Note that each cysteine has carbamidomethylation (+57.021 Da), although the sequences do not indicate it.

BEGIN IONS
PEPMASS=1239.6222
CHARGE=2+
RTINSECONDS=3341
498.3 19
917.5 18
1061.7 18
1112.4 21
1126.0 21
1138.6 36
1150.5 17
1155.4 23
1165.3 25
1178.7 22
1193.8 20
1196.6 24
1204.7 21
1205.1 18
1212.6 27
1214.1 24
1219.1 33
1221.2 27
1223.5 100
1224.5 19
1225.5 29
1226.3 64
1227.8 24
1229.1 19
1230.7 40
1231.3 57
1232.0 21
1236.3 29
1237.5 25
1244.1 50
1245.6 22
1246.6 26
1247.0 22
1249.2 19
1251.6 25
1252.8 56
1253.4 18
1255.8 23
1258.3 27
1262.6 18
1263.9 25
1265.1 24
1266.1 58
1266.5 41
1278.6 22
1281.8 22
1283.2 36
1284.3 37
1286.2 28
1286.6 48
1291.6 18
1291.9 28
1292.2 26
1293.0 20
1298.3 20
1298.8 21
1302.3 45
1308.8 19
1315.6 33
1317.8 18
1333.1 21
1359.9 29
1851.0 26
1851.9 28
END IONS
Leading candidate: QTGIDLPIIQFNPVGDTMESFR
Confidence in the match: possible
Observed mass: 2477.230 Da
Peak identities:
498.3  b5-NH3
1061.7  b10-H2O
1138.6  y10
1230.7  prec-H2O++
1252.8  y11
1851.0  y16
1851.9  y16 13C

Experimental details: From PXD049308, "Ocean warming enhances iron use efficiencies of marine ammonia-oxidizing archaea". Species sampled: Nitrosopumilus maritimus SCM1. Sample conditions: strain: SCM1; material: whole cells; medium: trace metal clean medium with 1 mM ammonia. The proteins were cleaved with trypsin. Instrument = Orbitrap Fusion. Low-resolution MS/MS; allow 0.5 m/z on fragment masses.